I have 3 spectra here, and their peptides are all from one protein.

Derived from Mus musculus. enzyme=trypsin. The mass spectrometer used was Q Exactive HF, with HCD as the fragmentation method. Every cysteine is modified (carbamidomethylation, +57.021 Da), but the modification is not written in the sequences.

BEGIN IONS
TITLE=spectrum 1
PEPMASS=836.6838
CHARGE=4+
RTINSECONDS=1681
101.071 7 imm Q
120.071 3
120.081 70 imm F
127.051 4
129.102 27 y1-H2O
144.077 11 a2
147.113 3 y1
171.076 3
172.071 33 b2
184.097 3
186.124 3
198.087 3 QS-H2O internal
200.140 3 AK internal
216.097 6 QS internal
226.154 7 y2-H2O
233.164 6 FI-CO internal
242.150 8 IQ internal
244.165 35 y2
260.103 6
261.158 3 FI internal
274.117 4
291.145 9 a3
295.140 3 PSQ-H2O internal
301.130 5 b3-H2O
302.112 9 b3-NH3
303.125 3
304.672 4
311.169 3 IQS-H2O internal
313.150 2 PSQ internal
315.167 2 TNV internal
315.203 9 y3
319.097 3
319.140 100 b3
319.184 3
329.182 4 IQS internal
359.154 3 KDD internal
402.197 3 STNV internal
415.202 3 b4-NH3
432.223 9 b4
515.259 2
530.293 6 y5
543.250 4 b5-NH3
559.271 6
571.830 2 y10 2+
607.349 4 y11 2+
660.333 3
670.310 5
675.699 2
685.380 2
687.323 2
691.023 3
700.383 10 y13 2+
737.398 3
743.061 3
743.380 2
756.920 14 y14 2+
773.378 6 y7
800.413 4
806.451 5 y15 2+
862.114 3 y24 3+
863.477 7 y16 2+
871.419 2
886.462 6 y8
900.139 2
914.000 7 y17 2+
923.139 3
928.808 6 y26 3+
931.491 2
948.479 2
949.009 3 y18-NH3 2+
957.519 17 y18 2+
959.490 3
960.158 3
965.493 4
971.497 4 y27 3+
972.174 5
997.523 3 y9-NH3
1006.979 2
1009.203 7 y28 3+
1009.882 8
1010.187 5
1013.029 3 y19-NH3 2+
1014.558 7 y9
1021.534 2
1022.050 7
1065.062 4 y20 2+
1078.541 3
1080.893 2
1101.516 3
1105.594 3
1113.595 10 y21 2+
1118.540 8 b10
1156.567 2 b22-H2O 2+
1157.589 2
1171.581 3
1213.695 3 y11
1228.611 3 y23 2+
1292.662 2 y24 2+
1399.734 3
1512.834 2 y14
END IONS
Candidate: NGFIQSLKDDPSQSTNVLGEAKKLNESQAPK
P(correct): 99%

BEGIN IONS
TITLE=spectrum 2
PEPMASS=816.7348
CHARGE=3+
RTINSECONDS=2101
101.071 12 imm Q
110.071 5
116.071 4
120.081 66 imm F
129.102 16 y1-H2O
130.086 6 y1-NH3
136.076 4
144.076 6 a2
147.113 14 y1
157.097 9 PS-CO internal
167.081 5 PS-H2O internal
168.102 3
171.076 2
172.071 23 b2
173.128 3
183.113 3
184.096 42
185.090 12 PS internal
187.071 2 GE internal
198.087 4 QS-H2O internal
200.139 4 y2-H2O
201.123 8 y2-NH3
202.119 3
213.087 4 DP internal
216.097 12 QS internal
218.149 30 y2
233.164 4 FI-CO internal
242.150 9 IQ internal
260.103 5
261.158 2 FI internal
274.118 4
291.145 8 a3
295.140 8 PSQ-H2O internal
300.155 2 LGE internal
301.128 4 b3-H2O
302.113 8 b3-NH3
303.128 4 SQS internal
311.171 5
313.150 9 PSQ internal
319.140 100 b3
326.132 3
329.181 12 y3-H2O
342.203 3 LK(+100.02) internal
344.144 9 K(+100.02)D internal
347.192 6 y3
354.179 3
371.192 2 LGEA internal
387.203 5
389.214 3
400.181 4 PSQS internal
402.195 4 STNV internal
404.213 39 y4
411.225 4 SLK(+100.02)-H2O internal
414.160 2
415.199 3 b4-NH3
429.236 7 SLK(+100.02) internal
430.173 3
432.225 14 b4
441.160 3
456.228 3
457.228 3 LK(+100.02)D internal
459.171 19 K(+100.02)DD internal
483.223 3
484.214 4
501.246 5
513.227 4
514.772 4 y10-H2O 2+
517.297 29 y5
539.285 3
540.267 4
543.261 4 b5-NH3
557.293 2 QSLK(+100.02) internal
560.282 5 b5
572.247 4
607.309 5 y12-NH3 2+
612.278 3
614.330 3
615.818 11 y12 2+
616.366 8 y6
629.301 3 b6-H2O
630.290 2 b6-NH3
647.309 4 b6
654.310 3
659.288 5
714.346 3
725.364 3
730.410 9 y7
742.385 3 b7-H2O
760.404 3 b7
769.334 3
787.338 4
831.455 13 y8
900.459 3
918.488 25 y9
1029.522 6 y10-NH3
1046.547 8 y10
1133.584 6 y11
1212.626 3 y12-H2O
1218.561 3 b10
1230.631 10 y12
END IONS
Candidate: NGFIQSLK(+100.02)DDPSQSTNVLGEAK
P(correct): 99%

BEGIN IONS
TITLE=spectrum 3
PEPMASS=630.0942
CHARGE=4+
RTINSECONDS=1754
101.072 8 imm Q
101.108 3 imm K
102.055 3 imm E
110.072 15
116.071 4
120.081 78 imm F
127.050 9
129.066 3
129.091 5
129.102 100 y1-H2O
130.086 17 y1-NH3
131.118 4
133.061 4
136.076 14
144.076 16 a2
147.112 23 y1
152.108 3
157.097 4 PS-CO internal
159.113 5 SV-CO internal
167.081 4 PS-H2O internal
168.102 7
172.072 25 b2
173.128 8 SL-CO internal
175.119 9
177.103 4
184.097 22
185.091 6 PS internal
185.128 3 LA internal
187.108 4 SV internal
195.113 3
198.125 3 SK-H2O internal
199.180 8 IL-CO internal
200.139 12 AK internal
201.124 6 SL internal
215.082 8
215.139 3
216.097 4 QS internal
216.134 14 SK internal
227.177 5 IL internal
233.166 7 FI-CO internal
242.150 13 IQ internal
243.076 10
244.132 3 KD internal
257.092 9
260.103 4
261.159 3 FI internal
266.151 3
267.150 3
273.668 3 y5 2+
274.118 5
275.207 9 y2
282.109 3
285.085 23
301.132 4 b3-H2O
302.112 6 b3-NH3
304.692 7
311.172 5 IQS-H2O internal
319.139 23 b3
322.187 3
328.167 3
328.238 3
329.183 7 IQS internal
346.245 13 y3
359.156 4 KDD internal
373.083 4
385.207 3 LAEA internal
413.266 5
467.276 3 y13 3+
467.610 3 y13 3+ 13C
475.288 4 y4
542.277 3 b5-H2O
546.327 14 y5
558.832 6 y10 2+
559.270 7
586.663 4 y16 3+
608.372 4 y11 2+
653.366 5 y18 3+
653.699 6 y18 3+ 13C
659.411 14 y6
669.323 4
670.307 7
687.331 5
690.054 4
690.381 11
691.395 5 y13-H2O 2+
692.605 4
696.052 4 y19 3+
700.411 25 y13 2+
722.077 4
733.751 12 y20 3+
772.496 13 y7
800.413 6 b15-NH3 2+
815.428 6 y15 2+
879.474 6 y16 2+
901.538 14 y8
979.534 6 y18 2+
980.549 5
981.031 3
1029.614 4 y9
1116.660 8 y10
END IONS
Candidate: NGFIQSLKDDPSVSKEILAEAKK
P(correct): 99%

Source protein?
Immunoglobulin G-binding protein A (spa, P38507, Staphylococcus aureus).

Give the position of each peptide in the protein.
NGFIQSLKDDPSQSTNVLGEAK (123-144), NGFIQSLKDDPSQSTNVLGEAKKLNESQAPK (123-153), NGFIQSLKDDPSVSKEILAEAKK (297-319).

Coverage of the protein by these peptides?
54 of the 508 residues, or 11%.